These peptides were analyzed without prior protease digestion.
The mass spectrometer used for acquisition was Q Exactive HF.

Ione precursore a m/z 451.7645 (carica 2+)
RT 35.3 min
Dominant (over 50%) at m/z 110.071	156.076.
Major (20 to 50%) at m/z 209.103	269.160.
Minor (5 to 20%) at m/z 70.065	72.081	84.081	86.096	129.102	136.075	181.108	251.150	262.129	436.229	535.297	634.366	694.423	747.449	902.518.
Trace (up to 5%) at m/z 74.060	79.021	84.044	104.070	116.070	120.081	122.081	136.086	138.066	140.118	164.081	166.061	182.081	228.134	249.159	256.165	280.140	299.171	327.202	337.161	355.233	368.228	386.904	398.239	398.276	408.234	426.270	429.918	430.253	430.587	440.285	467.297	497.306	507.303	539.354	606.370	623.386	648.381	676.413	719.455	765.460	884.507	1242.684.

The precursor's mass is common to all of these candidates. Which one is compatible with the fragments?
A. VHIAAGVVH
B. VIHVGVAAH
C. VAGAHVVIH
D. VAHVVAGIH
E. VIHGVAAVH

Candidate C.

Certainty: firm
Peak labels: 156.08 (y_1), 110.07 (Imm-H), 209.10 (int AH), 269.16 (y_2), 902.52 (precursor), 181.11 (int AH-CO), 86.10 (Imm-L/I), 535.30 (b_6), 72.08 (Imm-V), 634.37 (b_7), 436.23 (b_5), 747.45 (b_8), 251.15 (y_2-H2O), 368.23 (y_3), 408.23 (a_5), 138.07 (y_1-H2O), 606.37 (a_7), 337.16 (int AGAH), 467.30 (y_4), 719.46 (a_8), 299.17 (b_4), 507.30 (a_6), 228.13 (b_3)